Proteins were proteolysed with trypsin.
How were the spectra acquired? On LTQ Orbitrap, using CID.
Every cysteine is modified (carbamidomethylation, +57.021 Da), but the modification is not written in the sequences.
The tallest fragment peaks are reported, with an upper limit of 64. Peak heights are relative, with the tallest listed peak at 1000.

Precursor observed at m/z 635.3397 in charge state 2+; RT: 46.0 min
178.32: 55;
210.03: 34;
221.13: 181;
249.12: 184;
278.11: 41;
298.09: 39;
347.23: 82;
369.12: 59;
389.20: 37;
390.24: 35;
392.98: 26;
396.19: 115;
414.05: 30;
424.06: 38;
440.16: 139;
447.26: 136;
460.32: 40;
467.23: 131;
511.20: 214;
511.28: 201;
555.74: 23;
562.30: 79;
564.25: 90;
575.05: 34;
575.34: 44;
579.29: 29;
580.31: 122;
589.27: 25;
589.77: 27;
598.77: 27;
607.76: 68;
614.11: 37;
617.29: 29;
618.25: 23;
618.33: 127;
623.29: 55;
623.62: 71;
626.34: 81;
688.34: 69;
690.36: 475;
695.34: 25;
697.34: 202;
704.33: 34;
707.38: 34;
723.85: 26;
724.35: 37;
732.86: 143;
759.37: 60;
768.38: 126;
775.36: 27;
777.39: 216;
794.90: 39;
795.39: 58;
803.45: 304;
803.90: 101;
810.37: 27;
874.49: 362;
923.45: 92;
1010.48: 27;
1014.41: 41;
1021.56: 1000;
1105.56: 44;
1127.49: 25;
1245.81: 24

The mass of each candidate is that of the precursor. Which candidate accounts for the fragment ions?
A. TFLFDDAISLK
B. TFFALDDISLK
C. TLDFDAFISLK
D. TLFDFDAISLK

(B)
How many b and y ions match? 8 for A, 16 for B, 5 for C and 5 for D.

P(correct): 99%
Peaks accounted for:
347.23  y3
460.32  y4
575.34  y5
690.36  y6
803.45  y7
874.49  y8
1021.56  y9
511.28  y9²⁺
249.12  b2
396.19  b3
467.23  b4
580.31  b5
695.34  b6
810.37  b7
923.45  b8
1010.48  b9
562.30  b5-H2O
1105.56  b10-H2O
221.13  a2
626.34  precursor-H2O²⁺